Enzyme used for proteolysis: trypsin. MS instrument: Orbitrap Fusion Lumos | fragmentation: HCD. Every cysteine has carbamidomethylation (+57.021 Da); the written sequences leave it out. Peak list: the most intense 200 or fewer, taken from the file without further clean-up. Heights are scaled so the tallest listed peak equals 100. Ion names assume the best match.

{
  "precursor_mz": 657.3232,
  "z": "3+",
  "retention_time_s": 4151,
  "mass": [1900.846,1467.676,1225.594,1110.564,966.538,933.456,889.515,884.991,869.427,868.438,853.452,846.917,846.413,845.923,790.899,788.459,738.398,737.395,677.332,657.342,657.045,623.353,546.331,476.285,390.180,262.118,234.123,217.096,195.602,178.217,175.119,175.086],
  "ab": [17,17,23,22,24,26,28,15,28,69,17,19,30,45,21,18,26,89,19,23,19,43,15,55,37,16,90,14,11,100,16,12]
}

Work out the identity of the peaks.
234.123 a2, 737.395 y6, 868.438 y7, 476.285 y4, 845.923 y13-H2O 2+, 623.353 y5, 390.180 b3, 846.413 y13-NH3 2+, 738.398 y6 isotope, 1225.594 y9, 1110.564 y8, 790.899 y12 2+, 677.332 y10 2+, 846.917 y13-NH3 2+ isotope, 1467.676 y11, 175.119 y1, 262.118 b2

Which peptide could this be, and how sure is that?
NFQLNQDK(+114.04)MNFSTLR (0.99)